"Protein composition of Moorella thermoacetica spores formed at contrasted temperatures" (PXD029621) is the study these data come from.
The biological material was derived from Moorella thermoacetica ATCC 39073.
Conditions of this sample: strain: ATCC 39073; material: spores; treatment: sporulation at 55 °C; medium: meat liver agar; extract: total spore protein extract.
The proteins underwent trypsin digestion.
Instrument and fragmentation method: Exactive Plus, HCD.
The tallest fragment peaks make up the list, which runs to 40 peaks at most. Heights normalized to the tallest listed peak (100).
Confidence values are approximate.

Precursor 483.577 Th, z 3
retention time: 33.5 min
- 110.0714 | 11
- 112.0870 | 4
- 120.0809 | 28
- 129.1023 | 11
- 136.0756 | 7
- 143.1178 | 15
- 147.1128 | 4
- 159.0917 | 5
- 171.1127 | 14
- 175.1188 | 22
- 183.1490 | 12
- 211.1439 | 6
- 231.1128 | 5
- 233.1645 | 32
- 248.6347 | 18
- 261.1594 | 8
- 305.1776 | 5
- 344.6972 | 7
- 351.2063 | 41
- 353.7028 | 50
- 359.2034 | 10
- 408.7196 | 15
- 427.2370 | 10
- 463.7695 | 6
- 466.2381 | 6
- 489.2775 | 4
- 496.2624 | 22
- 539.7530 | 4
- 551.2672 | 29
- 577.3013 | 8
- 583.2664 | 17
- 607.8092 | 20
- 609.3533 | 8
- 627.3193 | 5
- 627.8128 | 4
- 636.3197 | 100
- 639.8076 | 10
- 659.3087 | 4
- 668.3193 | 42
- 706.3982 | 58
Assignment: IGLSM(ox)DDLRQER
Confidence in the match: 99%
Runners-up: n/a
PTMs: oxidation on M5
Elemental formula: C58H101N19O22S
Theoretical neutral mass: 1447.7089 Da
Explained intensity: 50%
Bond coverage: 8 of 11
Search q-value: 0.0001
Protein's organism: Moorella thermoacetica
Observed mass: 1447.709 Da
Ion assignments: 112.0870 imm(R-NH3) | 143.1178 a2 | 171.1127 b2 | 175.1188 y1 | 351.2063 y5(2+) | 408.7196 y6(2+) | 466.2381 y7(2+) | 539.7530 y8(2+) | 551.2672 y9-CH4SO(2+) | 583.2664 y9(2+) | 607.8092 y10-CH4SO(2+) | 636.3197 y11-CH4SO(2+) | 639.8076 y10(2+) | 659.3087 y11-H2O(2+) | 668.3193 y11(2+)